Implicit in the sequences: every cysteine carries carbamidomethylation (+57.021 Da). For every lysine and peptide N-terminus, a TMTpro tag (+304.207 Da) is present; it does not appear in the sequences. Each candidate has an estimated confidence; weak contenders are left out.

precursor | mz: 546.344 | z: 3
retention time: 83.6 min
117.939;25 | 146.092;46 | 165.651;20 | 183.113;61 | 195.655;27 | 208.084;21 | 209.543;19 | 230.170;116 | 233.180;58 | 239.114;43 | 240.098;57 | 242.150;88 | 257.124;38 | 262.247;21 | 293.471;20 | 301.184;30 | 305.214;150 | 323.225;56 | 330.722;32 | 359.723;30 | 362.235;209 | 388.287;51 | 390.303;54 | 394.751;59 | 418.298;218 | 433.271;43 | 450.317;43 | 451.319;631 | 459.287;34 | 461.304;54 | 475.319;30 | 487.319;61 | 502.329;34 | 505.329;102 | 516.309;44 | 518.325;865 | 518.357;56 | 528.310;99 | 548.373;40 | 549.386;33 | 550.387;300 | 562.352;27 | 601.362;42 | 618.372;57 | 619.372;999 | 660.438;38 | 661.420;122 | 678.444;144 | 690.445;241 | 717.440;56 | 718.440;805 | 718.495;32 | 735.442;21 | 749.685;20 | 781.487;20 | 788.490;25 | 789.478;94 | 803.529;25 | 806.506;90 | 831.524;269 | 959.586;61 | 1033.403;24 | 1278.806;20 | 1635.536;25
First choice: LSNVLQQVK, very high
Modified residues: only the fixed ones | Intensity explained: 63% | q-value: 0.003 | From protein: Apolipoprotein B-100 (APOB, P04114) | Taxon: Homo sapiens
Labelled peaks: 242.150 [internal LQ] | 257.124 [internal QQ] | 305.214 [tag ion] | 390.303 [a1+] | 418.298 [b1+] | 451.319 [y1+] | 487.319 [b2-H2O+] | 505.329 [b2+] | 550.387 [y2+] | 601.362 [b3-H2O+] | 619.372 [b3+] | 660.438 [y3-H2O+] | 661.420 [y3-NH3+] | 678.444 [y3+] | 690.445 [a4+] | 718.440 [b4+] | 788.490 [y4-H2O+] | 789.478 [y4-NH3+] | 803.529 [a5+] | 806.506 [y4+] | 831.524 [b5+] | 959.586 [b6+]

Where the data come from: The sample material stems from Homo sapiens. Proteolysis: trypsin. Fragmentation was carried out by HCD, with Orbitrap Exploris 480 as the instrument.